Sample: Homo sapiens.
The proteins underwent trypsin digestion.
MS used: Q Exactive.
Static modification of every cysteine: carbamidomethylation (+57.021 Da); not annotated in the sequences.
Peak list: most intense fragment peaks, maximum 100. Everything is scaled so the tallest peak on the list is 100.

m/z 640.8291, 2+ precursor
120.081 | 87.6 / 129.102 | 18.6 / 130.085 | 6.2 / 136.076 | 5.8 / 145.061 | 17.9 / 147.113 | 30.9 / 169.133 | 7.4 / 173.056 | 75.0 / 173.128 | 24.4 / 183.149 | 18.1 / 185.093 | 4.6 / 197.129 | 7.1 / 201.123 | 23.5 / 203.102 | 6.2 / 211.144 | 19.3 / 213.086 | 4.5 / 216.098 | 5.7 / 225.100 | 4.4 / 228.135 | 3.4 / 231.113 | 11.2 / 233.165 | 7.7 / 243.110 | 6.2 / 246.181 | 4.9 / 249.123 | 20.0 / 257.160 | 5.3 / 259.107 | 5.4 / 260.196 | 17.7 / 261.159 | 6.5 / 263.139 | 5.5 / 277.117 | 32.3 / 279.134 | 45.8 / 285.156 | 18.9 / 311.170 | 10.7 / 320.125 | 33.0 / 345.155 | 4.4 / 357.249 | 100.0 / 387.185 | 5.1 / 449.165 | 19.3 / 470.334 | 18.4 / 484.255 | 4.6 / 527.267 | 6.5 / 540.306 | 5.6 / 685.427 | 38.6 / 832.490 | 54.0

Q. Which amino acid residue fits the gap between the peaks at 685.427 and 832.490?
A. The spacing comes out at 147.063. That corresponds to phenylalanine (F), residue mass 147.068.

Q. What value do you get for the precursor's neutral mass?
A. 1279.644 Da, which is the difference m/z − 1.00728 multiplied by 2.

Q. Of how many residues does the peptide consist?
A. 10 amino acid residues.

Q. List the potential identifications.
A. (carb)-EFEFSQLPLK
Confidence in the match: 90%
Other possibilities: none close

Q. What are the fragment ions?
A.
120.081: immonium F
129.102: y_1-H2O
130.085: y_1-NH3
145.061: a_1
147.113: y_1
173.056: b_1
183.149: int(LP-CO)
211.144: int(LP)
216.098: int(SQ)
249.123: int(FE-CO)
259.107: int(FE-H2O)
260.196: y_2
277.117: int(FE)
320.125: b_2
357.249: y_3
449.165: b_3
470.334: y_4
685.427: y_6
832.490: y_7

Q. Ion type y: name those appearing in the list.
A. y1, y2, y3, y4, y6 and y7.